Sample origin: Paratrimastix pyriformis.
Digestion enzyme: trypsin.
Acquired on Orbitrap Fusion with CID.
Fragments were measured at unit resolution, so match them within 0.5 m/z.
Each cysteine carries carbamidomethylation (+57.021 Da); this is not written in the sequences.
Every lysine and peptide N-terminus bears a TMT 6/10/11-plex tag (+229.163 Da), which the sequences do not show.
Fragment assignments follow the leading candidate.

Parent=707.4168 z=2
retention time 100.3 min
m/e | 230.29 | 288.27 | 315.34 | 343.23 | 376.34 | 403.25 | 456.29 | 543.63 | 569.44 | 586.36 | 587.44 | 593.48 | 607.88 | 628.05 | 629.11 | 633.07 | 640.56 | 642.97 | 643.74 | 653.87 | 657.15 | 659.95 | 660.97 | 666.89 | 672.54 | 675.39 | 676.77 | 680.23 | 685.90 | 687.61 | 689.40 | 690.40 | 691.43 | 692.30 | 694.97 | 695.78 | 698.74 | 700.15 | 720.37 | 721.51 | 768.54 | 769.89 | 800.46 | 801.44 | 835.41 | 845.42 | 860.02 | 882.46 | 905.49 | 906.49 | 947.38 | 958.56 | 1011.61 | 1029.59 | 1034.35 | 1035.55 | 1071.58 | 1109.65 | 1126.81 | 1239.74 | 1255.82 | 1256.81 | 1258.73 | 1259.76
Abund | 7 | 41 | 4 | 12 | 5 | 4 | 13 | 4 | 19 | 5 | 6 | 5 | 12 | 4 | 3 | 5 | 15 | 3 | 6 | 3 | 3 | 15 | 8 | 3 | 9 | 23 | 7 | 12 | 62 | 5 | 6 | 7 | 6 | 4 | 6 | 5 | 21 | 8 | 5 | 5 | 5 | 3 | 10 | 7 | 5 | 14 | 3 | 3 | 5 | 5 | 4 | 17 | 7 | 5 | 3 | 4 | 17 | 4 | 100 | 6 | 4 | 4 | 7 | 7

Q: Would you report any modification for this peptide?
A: No, nothing to report.

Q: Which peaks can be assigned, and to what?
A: 288.27 -> y2; 315.34 -> a1; 343.23 -> b1; 403.25 -> y3; 456.29 -> b2; 569.44 -> b3; 640.56 -> b4; 698.74 -> p-H2O++; 768.54 -> b5; 845.42 -> y7; 882.46 -> b6; 958.56 -> y8; 1011.61 -> b7; 1071.58 -> y9; 1109.65 -> b8-NH3; 1126.81 -> b8; 1239.74 -> b9

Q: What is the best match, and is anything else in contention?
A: LLLAQNEDLR - secure